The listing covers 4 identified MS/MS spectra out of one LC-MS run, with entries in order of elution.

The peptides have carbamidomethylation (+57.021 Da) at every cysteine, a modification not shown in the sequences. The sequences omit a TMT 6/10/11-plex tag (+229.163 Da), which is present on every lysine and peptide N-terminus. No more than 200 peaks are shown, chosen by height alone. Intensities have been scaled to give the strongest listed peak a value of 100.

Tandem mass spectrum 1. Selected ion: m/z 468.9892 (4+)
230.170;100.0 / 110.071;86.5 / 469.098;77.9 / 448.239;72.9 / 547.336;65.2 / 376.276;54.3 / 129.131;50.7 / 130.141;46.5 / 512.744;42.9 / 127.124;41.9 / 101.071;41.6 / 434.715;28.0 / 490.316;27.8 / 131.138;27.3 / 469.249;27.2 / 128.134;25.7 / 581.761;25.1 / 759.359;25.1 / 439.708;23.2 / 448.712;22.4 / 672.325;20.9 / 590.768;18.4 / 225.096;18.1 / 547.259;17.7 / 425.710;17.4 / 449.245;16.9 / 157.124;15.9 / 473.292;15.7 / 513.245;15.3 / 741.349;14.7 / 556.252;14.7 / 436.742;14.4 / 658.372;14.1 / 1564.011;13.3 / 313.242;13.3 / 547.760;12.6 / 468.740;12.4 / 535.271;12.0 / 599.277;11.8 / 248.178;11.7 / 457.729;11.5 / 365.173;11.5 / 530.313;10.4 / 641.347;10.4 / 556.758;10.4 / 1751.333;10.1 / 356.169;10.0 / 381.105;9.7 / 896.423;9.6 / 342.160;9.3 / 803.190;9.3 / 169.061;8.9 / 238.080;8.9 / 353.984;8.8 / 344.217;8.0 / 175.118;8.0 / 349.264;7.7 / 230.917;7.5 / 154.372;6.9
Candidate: W(diox)SHSHQSSQGNK
Reliability: highly likely
Could also be: none close
Elemental formula: C73[13C]8H123N23[15N]2O26 | Calculated mass: 1871.9280 Da | Intensity explained: 71%
Fragment annotation: 101.071: Q immonium | 110.071: H immonium | 127.124: tag reporter | 128.134: tag reporter | 129.131: tag reporter | 130.141: tag reporter | 131.138: tag reporter | 225.096: int SH | 230.170: tag ion | 342.160: b6(3+) | 376.276: y1 | 439.708: b5-18(2+) | 448.239: b1 | 448.712: b5(2+) | 449.245: b1+i | 473.292: y2-17 | 490.316: y2 | 512.744: b6(2+) | 513.245: b6(2+)+i | 530.313: y3-17 | 535.271: b2 | 547.259: b7-18(2+) | 547.336: y3 | 547.760: b7-18(2+)+i | 556.252: b7(2+) | 556.758: b7(2+)+i | 590.768: b8-18(2+) | 658.372: y4-17 | 672.325: b3 | 741.349: b4-18 | 759.359: b4 | 896.423: b5

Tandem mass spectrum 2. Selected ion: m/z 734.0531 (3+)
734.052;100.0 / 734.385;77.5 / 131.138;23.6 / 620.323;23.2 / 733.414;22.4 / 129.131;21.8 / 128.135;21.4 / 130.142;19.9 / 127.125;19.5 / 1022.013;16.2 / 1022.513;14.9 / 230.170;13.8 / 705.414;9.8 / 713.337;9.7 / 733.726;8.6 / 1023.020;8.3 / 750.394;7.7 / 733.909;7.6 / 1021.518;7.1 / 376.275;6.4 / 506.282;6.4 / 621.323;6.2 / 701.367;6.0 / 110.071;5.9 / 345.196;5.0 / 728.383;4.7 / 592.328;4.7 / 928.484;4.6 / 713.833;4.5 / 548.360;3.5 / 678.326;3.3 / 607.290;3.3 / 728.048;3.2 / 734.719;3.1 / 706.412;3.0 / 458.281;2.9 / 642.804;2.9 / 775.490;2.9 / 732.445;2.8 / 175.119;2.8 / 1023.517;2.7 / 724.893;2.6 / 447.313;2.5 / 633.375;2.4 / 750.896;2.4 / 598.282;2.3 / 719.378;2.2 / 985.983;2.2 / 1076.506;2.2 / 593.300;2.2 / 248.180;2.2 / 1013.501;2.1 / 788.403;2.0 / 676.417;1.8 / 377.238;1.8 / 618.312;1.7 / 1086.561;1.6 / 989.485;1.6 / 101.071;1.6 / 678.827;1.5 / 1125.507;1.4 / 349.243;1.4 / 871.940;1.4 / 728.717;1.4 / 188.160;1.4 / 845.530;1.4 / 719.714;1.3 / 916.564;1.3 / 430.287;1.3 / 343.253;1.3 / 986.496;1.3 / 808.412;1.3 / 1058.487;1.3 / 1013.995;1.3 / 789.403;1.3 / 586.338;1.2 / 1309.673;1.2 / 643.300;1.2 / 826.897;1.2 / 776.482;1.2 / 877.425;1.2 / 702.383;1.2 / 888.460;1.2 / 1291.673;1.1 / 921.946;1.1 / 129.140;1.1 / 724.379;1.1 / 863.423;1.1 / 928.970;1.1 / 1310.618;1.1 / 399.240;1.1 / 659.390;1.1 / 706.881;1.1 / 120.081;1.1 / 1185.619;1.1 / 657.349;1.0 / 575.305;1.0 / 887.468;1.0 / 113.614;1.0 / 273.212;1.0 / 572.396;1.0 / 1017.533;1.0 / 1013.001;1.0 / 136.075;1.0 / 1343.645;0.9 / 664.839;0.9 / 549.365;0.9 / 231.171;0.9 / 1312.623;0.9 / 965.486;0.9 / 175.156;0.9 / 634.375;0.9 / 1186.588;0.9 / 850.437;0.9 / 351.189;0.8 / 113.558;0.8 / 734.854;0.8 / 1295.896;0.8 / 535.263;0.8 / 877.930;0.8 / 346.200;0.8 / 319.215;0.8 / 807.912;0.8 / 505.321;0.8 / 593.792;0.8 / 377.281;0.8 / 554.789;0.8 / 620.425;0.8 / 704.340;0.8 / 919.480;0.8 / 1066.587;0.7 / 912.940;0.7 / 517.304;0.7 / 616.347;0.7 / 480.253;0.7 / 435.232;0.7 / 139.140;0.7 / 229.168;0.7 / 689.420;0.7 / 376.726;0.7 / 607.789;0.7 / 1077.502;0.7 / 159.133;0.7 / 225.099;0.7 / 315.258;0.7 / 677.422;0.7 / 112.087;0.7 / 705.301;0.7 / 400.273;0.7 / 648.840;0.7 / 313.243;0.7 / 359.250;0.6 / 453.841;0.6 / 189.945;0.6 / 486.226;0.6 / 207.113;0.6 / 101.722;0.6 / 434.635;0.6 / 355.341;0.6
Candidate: DIQDSVQVSSDVQTAK with a sodium ion in place of a proton (+21.982 Da); the site is not settled
Reliability: highly likely
Could also be: none close
Fragment annotation: 101.071: Q immonium | 127.125: tag reporter | 128.135: tag reporter | 129.131: tag reporter | 129.140: tag reporter | 130.142: tag reporter | 131.138: tag reporter | 230.170: tag ion | 231.171: tag ion+i | 345.196: b1 | 346.200: b1+i | 359.250: y1-17 | 376.275: y1 | 377.281: y1+i | 430.287: a2 | 447.313: y2 | 458.281: b2 | 548.360: y3 | 549.365: y3+i | 586.338: b3 | 648.840: y10-17(2+) | 657.349: y10(2+) | 659.390: y4-17 | 676.417: y4 | 677.422: y4+i | 701.367: b4 | 706.881: y11(2+) | 728.048: prec-18(3+) | 728.383: prec-17(3+) | 728.717: prec-17(3+)+i | 734.052: prec(3+) | 734.385: prec(3+)+i | 734.719: prec(3+)+2i | 750.394: y12(2+) | 750.896: y12(2+)+i | 775.490: y5 | 788.403: b5 | 789.403: b5+i | 807.912: y13(2+) | 808.412: y13(2+)+i | 863.423: y14-17(2+) | 871.940: y14(2+) | 887.468: b6 | 919.480: y15-18(2+) | 928.484: y15(2+) | 1086.561: y8 | 1185.619: y9

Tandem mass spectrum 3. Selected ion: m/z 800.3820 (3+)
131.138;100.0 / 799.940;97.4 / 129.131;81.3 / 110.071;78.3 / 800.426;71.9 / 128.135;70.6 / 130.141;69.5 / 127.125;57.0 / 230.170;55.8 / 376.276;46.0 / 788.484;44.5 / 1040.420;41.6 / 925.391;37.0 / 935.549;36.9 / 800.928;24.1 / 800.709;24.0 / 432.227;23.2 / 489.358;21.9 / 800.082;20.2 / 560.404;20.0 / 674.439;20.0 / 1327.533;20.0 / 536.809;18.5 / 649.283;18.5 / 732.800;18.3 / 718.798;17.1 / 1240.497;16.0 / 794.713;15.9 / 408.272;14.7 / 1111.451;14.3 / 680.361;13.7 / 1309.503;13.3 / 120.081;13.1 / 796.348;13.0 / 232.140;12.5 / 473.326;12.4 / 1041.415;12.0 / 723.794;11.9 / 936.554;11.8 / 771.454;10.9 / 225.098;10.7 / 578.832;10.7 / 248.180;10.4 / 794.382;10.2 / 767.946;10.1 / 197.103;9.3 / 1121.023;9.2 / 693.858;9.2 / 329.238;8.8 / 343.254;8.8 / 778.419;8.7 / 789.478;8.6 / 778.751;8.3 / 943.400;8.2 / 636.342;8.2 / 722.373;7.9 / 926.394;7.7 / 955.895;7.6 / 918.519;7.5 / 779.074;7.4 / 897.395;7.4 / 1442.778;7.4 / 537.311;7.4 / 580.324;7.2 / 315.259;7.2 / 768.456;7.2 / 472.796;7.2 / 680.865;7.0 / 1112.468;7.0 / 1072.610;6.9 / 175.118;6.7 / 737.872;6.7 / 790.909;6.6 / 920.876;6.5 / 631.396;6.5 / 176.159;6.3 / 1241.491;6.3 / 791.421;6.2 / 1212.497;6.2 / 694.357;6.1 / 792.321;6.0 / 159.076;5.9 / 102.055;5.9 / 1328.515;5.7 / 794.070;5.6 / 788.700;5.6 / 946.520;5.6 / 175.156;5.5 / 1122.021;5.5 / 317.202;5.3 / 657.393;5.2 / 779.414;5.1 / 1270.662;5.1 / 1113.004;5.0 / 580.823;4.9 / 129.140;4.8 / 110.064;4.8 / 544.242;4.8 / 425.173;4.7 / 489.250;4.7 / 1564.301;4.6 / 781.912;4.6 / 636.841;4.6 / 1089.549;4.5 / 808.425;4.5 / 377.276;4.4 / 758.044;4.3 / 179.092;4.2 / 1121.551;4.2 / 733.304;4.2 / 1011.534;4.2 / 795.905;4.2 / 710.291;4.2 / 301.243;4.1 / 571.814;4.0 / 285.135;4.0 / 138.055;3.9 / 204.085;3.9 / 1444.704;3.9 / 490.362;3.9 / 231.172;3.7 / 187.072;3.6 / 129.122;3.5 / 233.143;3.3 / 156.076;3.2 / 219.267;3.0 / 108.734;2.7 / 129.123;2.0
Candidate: SDGCFEN(deam)AESHFNNALK
Reliability: almost certain
Could also be: none close
Elemental formula: C97[13C]8H157N25[15N]2O35S | Calculated mass: 2398.1265 Da | Intensity explained: 63%
Fragment annotation: 102.055: E immonium | 110.071: H immonium | 120.081: F immonium | 127.125: tag reporter | 128.135: tag reporter | 129.131: tag reporter | 129.140: tag reporter | 130.141: tag reporter | 131.138: tag reporter | 159.076: int N(deam)A-28 | 187.072: int N(deam)A | 197.103: int SH-28 | 225.098: int SH | 230.170: tag ion | 231.172: tag ion+i | 285.135: int HF | 317.202: b1 | 376.276: y1 | 377.276: y1+i | 432.227: b2 | 489.250: b3 | 489.358: y2 | 490.362: y2+i | 536.809: y7(2+) | 537.311: y7(2+)+i | 571.814: y8-17(2+) | 580.324: y8(2+) | 580.823: y8(2+)+i | 649.283: b4 | 674.439: y4 | 680.361: y10(2+) | 680.865: y10(2+)+i | 723.794: b11-18(2+) | 732.800: b11(2+) | 733.304: b11(2+)+i | 737.872: y11(2+) | 771.454: y5-17 | 788.484: y5 | 794.382: prec-18(3+) | 794.713: prec-18(3+)+i | 796.348: b5 | 897.395: a6 | 918.519: y6-17 | 925.391: b6 | 926.394: b6+i | 935.549: y6 | 936.554: y6+i | 955.895: b15(2+) | 1040.420: b7 | 1041.415: b7+i | 1072.610: y7 | 1111.451: b8 | 1212.497: a9 | 1240.497: b9 | 1241.491: b9+i | 1270.662: y9-18 | 1327.533: b10

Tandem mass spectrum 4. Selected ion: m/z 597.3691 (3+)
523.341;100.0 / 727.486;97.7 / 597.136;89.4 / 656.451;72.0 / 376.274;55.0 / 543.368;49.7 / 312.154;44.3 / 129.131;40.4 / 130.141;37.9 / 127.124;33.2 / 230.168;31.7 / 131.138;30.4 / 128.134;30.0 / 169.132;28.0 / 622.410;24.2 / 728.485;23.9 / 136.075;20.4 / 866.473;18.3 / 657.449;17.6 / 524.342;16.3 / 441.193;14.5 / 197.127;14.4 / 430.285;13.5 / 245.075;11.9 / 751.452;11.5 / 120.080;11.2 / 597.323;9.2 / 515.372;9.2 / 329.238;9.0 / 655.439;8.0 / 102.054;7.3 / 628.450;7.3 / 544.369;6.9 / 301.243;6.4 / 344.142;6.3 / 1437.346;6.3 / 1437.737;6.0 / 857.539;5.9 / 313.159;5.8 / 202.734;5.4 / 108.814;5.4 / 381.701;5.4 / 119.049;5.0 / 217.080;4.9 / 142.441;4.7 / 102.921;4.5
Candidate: VTLLAPVN(deam)EVFK isolated at M+1
Reliability: highly likely
Could also be: none close
Elemental formula: C79[13C]8H143N15[15N]2O22 | Calculated mass: 1788.0803 Da | Intensity explained: 83%
Fragment annotation: 102.054: E immonium | 120.080: F immonium | 127.124: tag reporter | 128.134: tag reporter | 129.131: tag reporter | 130.141: tag reporter | 131.138: tag reporter | 169.132: int PV-28 | 197.127: int PV | 217.080: int N(deam)E-28 | 230.168: tag ion | 245.075: int N(deam)E | 301.243: a1 | 312.154: int PVN(deam) | 313.159: int PVN(deam)+i | 329.238: b1 | 344.142: int VN(deam)E | 376.274: y1 | 430.285: b2 | 441.193: int PVN(deam)E | 515.372: a3 | 523.341: y2 | 524.342: y2+i | 543.368: b3 | 544.369: b3+i | 622.410: y3 | 656.451: b4 | 657.449: b4+i | 727.486: b5 | 728.485: b5+i | 751.452: y4 | 866.473: y5

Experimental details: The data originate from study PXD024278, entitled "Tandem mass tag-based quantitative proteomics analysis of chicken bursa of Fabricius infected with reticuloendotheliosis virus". The sample is from Gallus gallus. Bursa ground in liquid nitrogen, TCA/acetone precipitation, SDS lysis, trypsin digestion, TMT labelling and pooling, high-pH reversed-phase fractionation into 6 fractions; nanoLC (EASY-nLC 1000) Q Exactive Plus DDA. Recorded for this sample: strain: specific-pathogen-free chicken; material: bursa of Fabricius; fraction: 5. The sample was digested using trypsin. Measured on Q Exactive Plus (HCD).